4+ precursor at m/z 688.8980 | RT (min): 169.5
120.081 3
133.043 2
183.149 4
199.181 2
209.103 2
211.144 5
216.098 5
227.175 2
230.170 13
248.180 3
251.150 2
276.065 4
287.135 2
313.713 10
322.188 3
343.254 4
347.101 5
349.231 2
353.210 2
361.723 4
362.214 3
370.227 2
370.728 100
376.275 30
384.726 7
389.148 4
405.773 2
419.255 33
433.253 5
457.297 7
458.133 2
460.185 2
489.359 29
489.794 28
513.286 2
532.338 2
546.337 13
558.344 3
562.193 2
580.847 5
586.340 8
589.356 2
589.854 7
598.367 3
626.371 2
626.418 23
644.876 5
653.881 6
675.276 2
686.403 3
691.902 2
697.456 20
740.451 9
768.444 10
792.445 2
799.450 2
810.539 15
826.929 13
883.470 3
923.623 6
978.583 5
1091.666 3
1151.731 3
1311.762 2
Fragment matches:
ion	m/z
y1	376.275
y2	489.359
y3	626.418
y3²⁺	313.713
y4	697.456
y4²⁺	349.231
y5	810.539
y5²⁺	405.773
y6	923.623
y8	1151.731
y9	1311.762
y10²⁺	691.902
y12²⁺	799.450
b1	343.254
b2	457.297
b3	586.340
b5-CH4SO	768.444
b7-CH4SO	978.583
b8-CH4SO	1091.666
a3	558.344
int. SQA	287.135
int. LAH	322.188
int. AC[+57.0215]D	347.101
int. C[+57.0215]DL	389.148
int. AC[+57.0215]DL	460.185
imm(C(cam))	133.043
cleaved tag	230.170
Best hit: [+229.1629]-LNEM[+15.9949]VPLISQAC[+57.0215]DLLLAHLK[+229.1629]
Confidence: 0.90
Next best: none
PTMs: a TMT 6/10/11-plex tag on the N-terminus, oxidation on M4, carbamidomethylation on C12 and a TMT 6/10/11-plex tag on K20
Molecular formula: C117[13C]8H212N28[15N]2O34S2
Mass error: +7.1 ppm
Intensity explained: 42%
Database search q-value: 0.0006
Protein match: Thromboxane-A synthase (TBXAS1, P24557)
Position in protein: 148-167
Protein's organism: Homo sapiens
Observed mass: 2751.563 Da
Order not shown by the fragments: M4-I8, S9-Q10, D13-L14

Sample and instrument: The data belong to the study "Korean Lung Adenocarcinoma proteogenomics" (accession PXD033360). The sample was obtained from Homo sapiens. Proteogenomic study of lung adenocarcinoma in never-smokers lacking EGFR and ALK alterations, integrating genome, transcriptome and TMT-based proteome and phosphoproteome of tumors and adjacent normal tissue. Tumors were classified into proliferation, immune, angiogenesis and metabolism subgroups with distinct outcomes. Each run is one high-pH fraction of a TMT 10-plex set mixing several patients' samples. Sample details: material: lung tissue; clinical group: never-smoker lung adenocarcinoma without EGFR or ALK alteration; extract: tryptic peptides, high-pH reversed-phase fraction, global proteome; fraction: 23. The digest was prepared with trypsin. Recorded with HCD fragmentation (instrument: Q Exactive).